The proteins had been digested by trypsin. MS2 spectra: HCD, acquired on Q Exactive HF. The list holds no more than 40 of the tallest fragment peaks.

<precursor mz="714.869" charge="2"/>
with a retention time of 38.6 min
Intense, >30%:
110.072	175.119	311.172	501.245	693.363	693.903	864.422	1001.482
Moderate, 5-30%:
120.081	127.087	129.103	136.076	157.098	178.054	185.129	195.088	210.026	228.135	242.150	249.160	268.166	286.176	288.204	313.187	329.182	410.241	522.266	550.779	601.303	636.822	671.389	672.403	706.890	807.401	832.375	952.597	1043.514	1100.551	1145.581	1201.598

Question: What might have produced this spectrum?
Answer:
* [+43.0058]-LATVHGGVEFAER - 0.90

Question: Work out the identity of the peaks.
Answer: y1 at 175.119; y4 at 522.266; y7 at 807.401; y8 at 864.422; y9 at 1001.482; y9(2+) at 501.245; y10 at 1100.551; y10(2+) at 550.779; y11 at 1201.598; y11(2+) at 601.303; y12(2+) at 636.822; b1 at 157.098; b2 at 228.135; b3 at 329.182; b3-H2O at 311.172; b4-H2O at 410.241; a1 at 129.103; HG internal at 195.088; Imm-H at 110.072; Imm-F at 120.081

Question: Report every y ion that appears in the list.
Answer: y1, y4, y7, y8, y9, y10, y11 and y12.

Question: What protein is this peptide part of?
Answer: Enoyl-CoA hydratase-isomerase (paaF, A0A0S4KRS3), residues 70 to 82.

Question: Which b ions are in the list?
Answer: b1, b2 and b3.

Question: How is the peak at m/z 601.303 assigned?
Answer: m/z 601.303 is y11(2+): the last 11 residues (TVHGGVEFAER), charge 2+.